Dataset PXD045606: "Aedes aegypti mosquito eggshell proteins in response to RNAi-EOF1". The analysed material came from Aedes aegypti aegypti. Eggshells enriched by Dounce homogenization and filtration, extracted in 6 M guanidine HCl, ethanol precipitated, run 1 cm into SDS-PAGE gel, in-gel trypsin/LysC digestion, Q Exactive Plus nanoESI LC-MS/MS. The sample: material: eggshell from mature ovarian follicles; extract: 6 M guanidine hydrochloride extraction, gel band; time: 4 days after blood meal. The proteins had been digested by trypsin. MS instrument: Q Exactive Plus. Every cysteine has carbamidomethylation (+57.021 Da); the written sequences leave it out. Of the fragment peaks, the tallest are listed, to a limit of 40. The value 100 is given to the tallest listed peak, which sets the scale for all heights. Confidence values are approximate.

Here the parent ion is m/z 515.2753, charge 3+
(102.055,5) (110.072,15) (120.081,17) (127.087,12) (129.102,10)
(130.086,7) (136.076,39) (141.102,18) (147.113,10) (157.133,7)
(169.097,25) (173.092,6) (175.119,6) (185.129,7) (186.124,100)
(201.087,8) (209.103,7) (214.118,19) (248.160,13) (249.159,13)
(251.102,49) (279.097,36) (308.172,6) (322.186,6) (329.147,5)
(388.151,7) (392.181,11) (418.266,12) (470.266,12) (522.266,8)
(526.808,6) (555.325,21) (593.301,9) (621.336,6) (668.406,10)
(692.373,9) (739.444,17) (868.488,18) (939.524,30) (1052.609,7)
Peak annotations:
immonium E	102.055
immonium H	110.072
y1-H2O	129.102
y1-NH3	130.086
immonium Y	136.076
y1	147.113
int LA-CO	157.133
int AE-CO	173.092
int LA	185.129
a2	186.124
int AE	201.087
int HA	209.103
b2	214.118
y2	248.160
int DY-CO	251.102
int DY	279.097
int HAV	308.172
int AIH	322.186
b3	329.147
int DYL	392.181
y4	418.266
y9++	470.266
y10++	526.808
y5	555.325
y6	668.406
y7	739.444
y8	868.488
y9	939.524
y10	1052.609
Suggested sequence: NVDYLAEAIHAVTK 99%
Formula: C69H110N18O22
Calculated monoisotopic mass: 1542.8042 Da
Precursor mass error: -0.1 ppm
Share of listed intensity explained: 80%
Bond coverage: 11 of 13
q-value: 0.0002
From protein: Aspartate aminotransferase (AaeL_AAEL002399, Q17ID0)
Location: 416-429
Measured neutral mass: 1542.804 Da
Order taken from the database: N1-V2, A11-V12